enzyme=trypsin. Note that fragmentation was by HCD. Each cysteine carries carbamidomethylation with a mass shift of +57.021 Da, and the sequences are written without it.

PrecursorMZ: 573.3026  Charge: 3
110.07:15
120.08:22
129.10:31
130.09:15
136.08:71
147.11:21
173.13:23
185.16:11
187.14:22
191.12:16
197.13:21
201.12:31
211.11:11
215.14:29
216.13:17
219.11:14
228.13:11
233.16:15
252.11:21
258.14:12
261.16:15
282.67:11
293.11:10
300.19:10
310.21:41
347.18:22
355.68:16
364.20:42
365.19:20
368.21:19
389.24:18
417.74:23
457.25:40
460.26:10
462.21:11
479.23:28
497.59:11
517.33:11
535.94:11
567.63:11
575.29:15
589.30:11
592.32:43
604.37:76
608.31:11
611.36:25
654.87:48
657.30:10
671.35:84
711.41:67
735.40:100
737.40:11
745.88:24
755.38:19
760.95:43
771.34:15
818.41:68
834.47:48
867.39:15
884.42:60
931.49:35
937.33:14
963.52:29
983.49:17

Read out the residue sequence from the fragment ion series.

With a charge of 3+, the precursor at m/z 573.3026 amounts to 1716.886 Da as a neutral molecule.

From the C-terminus, the y series, with water plus one proton (19.018) as its origin:
y1 147.11: +128.09 = K
y3 389.24: +242.13 = possibly E + L/I, or K + N
y4 517.33: +128.09 = K
y5 604.37: +87.04 = S
y6 735.40: +131.03 = M
y7 834.47: +99.07 = V
y8 963.52: +129.05 = E
Taking the last y ion from MH+ leaves 754.37 = a stretch that the mass alone does not identify

b ions: N-terminus first, starting mass one proton (1.007):
b2 228.13: +227.12 = possibly A + R, or L/I + N, or Q + V
b3 365.19: +137.06 = H
b4 479.23: +114.04 = N
b5 592.32: +113.09 = L/I
b6 755.38: +163.06 = Y
b7 884.42: +129.04 = E
b8 983.49: +99.07 = V

What the steps support is [gap 227.12]HNLYEVMSK[gap 242.13]K; they leave the rest open. L is written for L/I.

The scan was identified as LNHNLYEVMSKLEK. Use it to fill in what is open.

LN weighs 227.127, for the gap of 227.12.
LE weighs 242.127, for the gap of 242.13.
Peptide mass: 1716.887 Da (calculated).

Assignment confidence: 0.99
Assignments: 110.07 immonium H | 129.10 y1-H2O | 130.09 y1-NH3 | 136.08 immonium Y | 147.11 y1 | 211.11 b2-NH3 | 216.13 SK internal | 228.13 b2 | 252.11 NH internal | 258.14 y2-H2O | 293.11 YE internal | 347.18 b3-H2O | 365.19 b3 | 368.21 y6++ | 389.24 y3 | 417.74 y7++ | 460.26 MSKL internal | 462.21 b4-NH3 | 479.23 b4 | 497.59 y12+++ | 517.33 y4 | 567.63 parent-NH3+++ | 575.29 b5-NH3 | 592.32 b5 | 604.37 y5 | 735.40 y6 | 745.88 y12++ | 755.38 b6 | 834.47 y7 | 867.39 b7-NH3 | 884.42 b7 | 963.52 y8 | 983.49 b8